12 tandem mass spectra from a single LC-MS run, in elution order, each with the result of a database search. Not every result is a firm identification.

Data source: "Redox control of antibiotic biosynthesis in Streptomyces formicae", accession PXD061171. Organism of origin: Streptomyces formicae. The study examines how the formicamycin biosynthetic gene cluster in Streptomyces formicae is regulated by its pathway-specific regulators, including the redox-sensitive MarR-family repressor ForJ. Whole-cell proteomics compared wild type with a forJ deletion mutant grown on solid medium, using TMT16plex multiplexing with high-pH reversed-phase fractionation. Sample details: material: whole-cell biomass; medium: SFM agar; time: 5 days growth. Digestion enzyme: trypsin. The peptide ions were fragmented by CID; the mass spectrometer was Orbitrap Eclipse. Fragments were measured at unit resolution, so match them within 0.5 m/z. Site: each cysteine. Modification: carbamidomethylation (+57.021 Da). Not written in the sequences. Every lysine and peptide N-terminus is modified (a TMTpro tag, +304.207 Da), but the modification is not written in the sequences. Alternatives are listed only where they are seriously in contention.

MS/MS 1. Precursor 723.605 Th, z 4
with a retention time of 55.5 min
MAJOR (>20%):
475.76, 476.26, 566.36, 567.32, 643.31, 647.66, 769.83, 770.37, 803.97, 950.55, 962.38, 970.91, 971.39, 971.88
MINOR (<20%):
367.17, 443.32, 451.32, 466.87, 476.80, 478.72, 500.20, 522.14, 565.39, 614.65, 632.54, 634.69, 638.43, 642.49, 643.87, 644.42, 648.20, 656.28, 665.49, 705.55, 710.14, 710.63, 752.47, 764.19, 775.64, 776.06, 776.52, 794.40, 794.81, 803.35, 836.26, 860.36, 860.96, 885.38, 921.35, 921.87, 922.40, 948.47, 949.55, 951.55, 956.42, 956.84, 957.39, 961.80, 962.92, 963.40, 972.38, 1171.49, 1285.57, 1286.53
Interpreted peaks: y1 = 451.32, y6(2+) = 475.76, b5(2+) = 478.72, y2 = 566.36, y2 isotope = 567.32, b8(2+) = 643.31, y3 = 665.49, y4 = 752.47, y13-18(2+) = 794.40, y13(2+) = 803.35, y14(2+) = 860.36, b4 = 885.38, b14(2+) = 921.35, y6 = 950.55, y6 isotope = 951.55, b5 = 956.42, b15(2+) = 971.39, b7 = 1171.49, b8 = 1285.57, b8 isotope = 1286.53
Peptide call: CEQYASQNPGCANGVPTSVDK picked at isotope +1 0.90
Elemental formula: C108[13C]14H194N30[15N]4O42S2
Order not shown by the fragments: C1-Y4, S6-Q7, P9-G14, P16-T17

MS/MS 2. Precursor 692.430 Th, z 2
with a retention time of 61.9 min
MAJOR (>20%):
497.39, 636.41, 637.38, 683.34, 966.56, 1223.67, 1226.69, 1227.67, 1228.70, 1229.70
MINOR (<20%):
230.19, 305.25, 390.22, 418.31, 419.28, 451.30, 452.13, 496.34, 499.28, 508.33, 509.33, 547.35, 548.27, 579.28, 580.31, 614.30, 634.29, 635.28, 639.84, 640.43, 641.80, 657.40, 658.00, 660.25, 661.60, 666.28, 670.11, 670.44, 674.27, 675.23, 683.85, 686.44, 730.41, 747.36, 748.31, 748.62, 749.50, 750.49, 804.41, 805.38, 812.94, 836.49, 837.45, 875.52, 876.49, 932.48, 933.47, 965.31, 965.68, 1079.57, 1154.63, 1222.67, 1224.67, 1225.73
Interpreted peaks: a1 = 390.22, b1 = 418.31, y1 = 451.30, y2 = 508.33, b2 = 547.35, y3 = 579.28, y3 isotope = 580.31, b3 = 634.29, y4 = 636.41, precursor-18(2+) = 683.34, b4 = 747.36, b5 = 804.41, y6 = 836.49, b6 = 875.52, b7 = 932.48, y7 = 965.68
Peptide call: IESIGAGK picked at isotope +1 0.99
Elemental formula: C49[13C]14H109N11[15N]4O18
Order not shown by the fragments: none

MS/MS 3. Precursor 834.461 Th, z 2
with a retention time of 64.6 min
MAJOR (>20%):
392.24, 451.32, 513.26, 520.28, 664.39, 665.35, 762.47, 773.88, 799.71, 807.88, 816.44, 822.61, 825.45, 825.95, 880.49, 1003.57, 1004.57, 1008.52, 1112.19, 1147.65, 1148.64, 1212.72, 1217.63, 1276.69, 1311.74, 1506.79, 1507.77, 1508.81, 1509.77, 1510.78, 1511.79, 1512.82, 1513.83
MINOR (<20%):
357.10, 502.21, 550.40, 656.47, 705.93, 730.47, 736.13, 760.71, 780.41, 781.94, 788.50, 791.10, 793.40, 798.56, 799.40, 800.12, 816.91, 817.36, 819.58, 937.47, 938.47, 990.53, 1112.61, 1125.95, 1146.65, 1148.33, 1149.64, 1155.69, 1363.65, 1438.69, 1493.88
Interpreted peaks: b1 = 392.24, y3 = 451.32, b2 = 520.28, y6 = 664.39, b4 = 730.47, b5-18 = 799.40, precursor-18(2+) = 825.45, y9 = 937.47, b7 = 1003.57, y11 = 1147.65, b11-18 = 1311.74
Peptide call: SQPLSADAAAIYR picked at isotope +1 0.99
Elemental formula: C67[13C]7H120N18[15N]2O23
Order not shown by the fragments: P3-L4, S5-D7, I11-R13

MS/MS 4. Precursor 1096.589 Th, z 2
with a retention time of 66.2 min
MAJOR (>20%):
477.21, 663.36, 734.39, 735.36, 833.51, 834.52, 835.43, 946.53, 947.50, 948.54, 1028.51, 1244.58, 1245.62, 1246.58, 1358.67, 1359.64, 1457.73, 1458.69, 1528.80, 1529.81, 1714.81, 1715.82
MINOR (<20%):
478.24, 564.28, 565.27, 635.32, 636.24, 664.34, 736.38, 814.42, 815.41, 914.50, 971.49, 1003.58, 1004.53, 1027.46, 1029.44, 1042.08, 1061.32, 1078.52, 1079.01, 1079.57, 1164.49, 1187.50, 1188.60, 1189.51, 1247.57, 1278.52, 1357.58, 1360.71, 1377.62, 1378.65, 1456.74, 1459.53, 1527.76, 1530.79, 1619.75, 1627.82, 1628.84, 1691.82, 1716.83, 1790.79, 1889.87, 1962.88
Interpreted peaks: b2 = 477.21, b2 isotope = 478.24, b3 = 564.28, b3 isotope = 565.27, a4 = 635.32, b4 = 663.36, b4 isotope = 664.34, b5 = 734.39, b5 isotope = 735.36, y18(2+) = 814.42, y9 or b6-18 = 815.41, b6 = 833.51, y10 = 914.50, b7 = 946.53, y11 = 971.49, b8 = 1003.58, y12 = 1028.51, y12 isotope = 1029.44, y13 = 1188.60, y13 isotope = 1189.51, y14 = 1245.62, y15 = 1358.67, y16 = 1457.73, y17 = 1528.80, b15 = 1619.75, y18 = 1627.82, y19 = 1714.81
Peptide call: GDSVAVIGCGGVGN[Deamidated]AAVVGAR picked at isotope +1 0.85; alternatively GDSVAVIGCGGVGNAAVVGAR picked at isotope +2 0.05
Elemental formula: C85[13C]7H156N26[15N]2O31S
Order not shown by the fragments: G1-D2, V12-A15, A16-R21

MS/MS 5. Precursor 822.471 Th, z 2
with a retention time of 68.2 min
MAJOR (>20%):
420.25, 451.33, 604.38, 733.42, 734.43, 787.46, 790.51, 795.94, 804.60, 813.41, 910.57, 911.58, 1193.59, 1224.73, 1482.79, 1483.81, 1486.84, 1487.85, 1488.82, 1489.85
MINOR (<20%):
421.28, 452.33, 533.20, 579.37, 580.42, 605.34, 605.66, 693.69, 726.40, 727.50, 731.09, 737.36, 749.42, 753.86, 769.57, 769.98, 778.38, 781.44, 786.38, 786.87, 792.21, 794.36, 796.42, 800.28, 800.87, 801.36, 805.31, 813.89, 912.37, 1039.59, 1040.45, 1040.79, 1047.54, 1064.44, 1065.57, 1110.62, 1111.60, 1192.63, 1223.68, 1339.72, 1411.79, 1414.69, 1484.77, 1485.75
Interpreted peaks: b1 = 420.25, b1 isotope = 421.28, y1 = 451.33, y1 isotope = 452.33, b2 = 533.20, y3 = 579.37, y3 isotope = 580.42, b3 = 604.38, b3 isotope = 605.34, y4 = 726.40, y4 isotope = 727.50, b4 = 733.42, y5-17 = 796.42, y6 = 910.57, y7 = 1039.59, b7-17 = 1047.54, b7 = 1064.44, y8 = 1110.62, b9 = 1192.63, y9 = 1223.68
Peptide call: DLAEPSFGAK picked at isotope +1 0.99
Elemental formula: C62[13C]14H121N13[15N]4O22
Order not shown by the fragments: P5-S6, G8-A9

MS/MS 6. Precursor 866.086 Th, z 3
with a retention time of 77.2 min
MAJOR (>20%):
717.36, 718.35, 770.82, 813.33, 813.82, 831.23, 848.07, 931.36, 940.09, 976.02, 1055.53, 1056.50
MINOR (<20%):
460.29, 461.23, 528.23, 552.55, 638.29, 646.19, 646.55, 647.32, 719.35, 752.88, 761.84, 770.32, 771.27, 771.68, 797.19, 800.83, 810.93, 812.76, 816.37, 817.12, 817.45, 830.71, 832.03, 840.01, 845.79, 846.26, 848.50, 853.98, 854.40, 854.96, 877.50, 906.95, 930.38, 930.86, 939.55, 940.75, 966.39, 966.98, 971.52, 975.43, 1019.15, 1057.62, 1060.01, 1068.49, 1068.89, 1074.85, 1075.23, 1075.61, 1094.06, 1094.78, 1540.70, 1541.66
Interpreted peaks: y4 = 460.29, y4 isotope = 461.23, y5 = 646.19, y6 = 717.36, b12(2+) = 770.32, y7 = 816.37, y16(2+) = 831.23, b14(2+) = 854.40, b5 = 877.50, y18-18(2+) = 906.95, b16-18(2+) = 930.38, b16(2+) = 939.55, y10 = 1055.53, b18(2+) = 1068.49
Peptide call: GWESLGGTCEGTPAAVAWGNNR picked at isotope +2 0.90
Elemental formula: C105[13C]7H169N31[15N]2O36S
Order not shown by the fragments: G1-L5, G7-T12, P13-A14, G19-R22

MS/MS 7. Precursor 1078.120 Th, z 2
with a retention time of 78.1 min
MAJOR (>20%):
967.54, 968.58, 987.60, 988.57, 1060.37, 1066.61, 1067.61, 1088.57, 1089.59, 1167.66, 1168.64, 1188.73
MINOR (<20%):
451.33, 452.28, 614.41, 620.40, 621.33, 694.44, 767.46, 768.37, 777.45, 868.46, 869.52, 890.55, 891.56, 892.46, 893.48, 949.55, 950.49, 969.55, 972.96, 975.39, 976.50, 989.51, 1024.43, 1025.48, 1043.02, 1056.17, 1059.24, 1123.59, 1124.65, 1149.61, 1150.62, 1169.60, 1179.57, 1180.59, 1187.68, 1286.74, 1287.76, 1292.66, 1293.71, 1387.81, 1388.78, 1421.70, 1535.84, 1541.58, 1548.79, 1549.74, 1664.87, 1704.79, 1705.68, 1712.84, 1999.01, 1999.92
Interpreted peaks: y1 = 451.33, y1 isotope = 452.28, b3 = 620.40, b3 isotope = 621.33, y3 = 694.44, b4 = 767.46, b4 isotope = 768.37, b5 = 868.46, b5 isotope = 869.52, y5 = 890.55, y5 isotope = 891.56, b6-18 = 949.55, b6-17 = 950.49, b6 = 967.54, y6 = 987.60, b7 = 1066.61, b7 isotope = 1067.61, y7 = 1088.57, b8-18 = 1149.61, b8 = 1167.66, y8 = 1187.68, y9 = 1286.74, y10 = 1387.81
Peptide call: SVEFTVVTPPVQDK picked at isotope +1 0.99
Elemental formula: C86[13C]14H162N18[15N]4O29
Order not shown by the fragments: S1-E3, P10-V11, Q12-D13

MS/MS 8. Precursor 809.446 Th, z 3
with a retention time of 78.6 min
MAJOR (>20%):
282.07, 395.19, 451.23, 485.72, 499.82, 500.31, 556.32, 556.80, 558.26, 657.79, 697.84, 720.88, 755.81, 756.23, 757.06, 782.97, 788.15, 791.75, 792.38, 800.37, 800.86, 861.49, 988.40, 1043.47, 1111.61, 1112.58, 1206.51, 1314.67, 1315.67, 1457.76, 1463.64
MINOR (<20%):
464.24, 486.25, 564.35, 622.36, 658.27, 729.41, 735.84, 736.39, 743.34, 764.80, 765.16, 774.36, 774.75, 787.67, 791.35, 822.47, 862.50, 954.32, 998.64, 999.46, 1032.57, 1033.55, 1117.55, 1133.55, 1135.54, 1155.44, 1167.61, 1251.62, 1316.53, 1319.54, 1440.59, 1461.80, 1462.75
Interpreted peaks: y1 = 451.23, b7(2+) = 499.82, b8(2+) = 556.80, y3 = 622.36, y9(2+) = 657.79, b11(2+) = 736.39, y11(2+) = 782.97, y5-17 = 791.35, b12-18(2+) = 800.37, b6 = 861.49, b6 isotope = 862.50, b16(2+) = 988.40, b7 = 998.64, b8 = 1111.61, b8 isotope = 1112.58, y9 = 1314.67
Peptide call: AIPAFGHLPYVM[Oxidation]GEGNK picked at isotope +1 0.35

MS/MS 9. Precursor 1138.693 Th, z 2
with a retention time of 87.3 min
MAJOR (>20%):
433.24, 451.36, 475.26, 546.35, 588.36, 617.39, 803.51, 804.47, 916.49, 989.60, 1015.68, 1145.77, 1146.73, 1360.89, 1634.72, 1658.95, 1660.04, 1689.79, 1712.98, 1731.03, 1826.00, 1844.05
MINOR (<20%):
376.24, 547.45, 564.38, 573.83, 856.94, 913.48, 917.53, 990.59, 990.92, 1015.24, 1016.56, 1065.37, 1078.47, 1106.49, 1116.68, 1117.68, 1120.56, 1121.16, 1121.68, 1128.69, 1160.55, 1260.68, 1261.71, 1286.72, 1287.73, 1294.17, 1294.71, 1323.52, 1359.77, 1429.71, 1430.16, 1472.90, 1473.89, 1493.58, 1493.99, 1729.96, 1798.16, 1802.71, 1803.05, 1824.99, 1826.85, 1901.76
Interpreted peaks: b1 = 433.24, y1 = 451.36, b2 = 546.35, b2 isotope = 547.45, y2 = 564.38, y7(2+) = 573.83, b3 = 617.39, b4 = 803.51, b4 isotope = 804.47, b5 = 916.49, b5 isotope = 917.53, y6 = 989.60, y6 isotope = 990.59, b6 = 1015.68, y7-17 = 1128.69, y7 = 1145.77, y8 = 1260.68, b8 = 1286.72, y9 = 1359.77, y10 = 1472.90, y11 = 1658.95, y12-17 = 1712.98, y12 = 1729.96, b13 = 1824.99
Peptide call: QLAWLVDRPNTLIK picked at isotope +1 0.99
Elemental formula: C93[13C]14H177N23[15N]4O26
Order not shown by the fragments: P9-L12

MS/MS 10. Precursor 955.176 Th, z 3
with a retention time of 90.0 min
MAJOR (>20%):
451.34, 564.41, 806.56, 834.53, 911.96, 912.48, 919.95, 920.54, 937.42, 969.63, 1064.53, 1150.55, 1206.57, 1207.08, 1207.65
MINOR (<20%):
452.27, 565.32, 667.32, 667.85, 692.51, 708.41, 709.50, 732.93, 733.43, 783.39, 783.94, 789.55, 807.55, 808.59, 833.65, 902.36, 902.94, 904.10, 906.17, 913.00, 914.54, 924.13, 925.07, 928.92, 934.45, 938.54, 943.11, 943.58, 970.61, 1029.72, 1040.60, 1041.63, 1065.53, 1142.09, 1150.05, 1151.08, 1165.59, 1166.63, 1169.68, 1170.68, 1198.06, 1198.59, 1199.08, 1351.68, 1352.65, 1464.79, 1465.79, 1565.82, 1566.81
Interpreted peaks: y1 = 451.34, y1 isotope = 452.27, y2 = 564.41, y2 isotope = 565.32, b9-18(2+) = 667.32, y3 = 692.51, b10(2+) = 732.93, b11(2+) = 783.39, y4-17 = 789.55, y4 = 806.56, y4 isotope = 807.55, b5-17 = 834.53, b13-18(2+) = 902.94, b13(2+) = 911.96, y5 = 969.63, y5 isotope = 970.61, y6 = 1040.60, y6 isotope = 1041.63, b7 = 1064.53, b7 isotope = 1065.53, b17(2+) = 1150.55, b8 = 1165.59, b8 isotope = 1166.63, y7 = 1169.68, y7 isotope = 1170.68, b18(2+) = 1207.08, b9 = 1351.68, b9 isotope = 1352.65, b10 = 1464.79, b10 isotope = 1465.79, b11 = 1565.82
Peptide call: TQTSENVTWLTQEAYNQLK picked at isotope +1 0.90; alternatively TQTSEN[Deamidated]VTWLTQEAYNQLK 0.05
Elemental formula: C114[13C]14H202N28[15N]4O41
Order not shown by the fragments: T1-V7

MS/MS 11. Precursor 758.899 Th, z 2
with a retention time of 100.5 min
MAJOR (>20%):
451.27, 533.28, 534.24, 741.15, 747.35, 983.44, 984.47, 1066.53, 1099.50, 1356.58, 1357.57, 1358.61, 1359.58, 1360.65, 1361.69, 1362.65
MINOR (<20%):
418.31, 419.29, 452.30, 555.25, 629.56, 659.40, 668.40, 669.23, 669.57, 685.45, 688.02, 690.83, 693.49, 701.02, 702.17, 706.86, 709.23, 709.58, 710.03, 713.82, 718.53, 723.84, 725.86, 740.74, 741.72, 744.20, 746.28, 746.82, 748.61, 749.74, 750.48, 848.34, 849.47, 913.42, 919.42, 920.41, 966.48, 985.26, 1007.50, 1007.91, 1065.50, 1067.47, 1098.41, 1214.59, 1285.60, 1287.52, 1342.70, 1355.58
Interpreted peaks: b1 = 418.31, b2 = 533.28, b2 isotope = 534.24, y6 = 668.40, b4 = 848.34, b5 = 919.42, y8-17 = 966.48, y8 = 983.44, b6 = 1066.53, b6 isotope = 1067.47, y9 = 1098.41
Peptide call: LDWEAFFAGR picked at isotope +1 0.98
Elemental formula: C66[13C]7H103N15[15N]2O18
Order not shown by the fragments: W3-E4, F7-R10

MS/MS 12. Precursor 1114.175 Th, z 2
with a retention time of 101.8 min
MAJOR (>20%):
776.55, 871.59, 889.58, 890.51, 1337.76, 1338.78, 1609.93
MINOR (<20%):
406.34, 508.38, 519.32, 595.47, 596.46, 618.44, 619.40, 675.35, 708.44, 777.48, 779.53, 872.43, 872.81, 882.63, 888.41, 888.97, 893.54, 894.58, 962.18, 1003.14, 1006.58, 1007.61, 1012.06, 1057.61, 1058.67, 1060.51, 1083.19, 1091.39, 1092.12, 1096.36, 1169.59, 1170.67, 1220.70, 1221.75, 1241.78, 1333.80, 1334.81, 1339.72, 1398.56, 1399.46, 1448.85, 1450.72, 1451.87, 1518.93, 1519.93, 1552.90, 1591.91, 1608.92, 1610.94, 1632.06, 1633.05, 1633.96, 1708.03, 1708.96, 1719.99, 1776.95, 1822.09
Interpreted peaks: b1 = 406.34, y2 = 508.38, b2 = 519.32, y3 = 595.47, y3 isotope = 596.46, b3 = 618.44, b4 = 675.35, y4 = 708.44, b5 = 776.55, b5 isotope = 777.48, y5 = 779.53, b6-18 = 871.59, b6-18 isotope = 872.43, b6 = 889.58, b6 isotope = 890.51, y6 = 894.58, y7 = 1007.61, b8 = 1057.61, y8 = 1170.67, b9 = 1220.70, y9 = 1241.78, b10 = 1333.80, y10 = 1338.78, y10 isotope = 1339.72, b11 = 1448.85, y11 = 1451.87, b12 = 1519.93, y12 = 1552.90, y13-18 = 1591.91, y13 = 1609.93, y13 isotope = 1610.94, b13 = 1633.05, b13 isotope = 1633.96, y14 = 1708.96, b14 = 1719.99, b15 = 1776.95, y15 = 1822.09
Peptide call: TLVGTLPAYLN[Deamidated]ALSGK 0.90
Elemental formula: C90[13C]14H173N19[15N]4O29
Order not shown by the fragments: none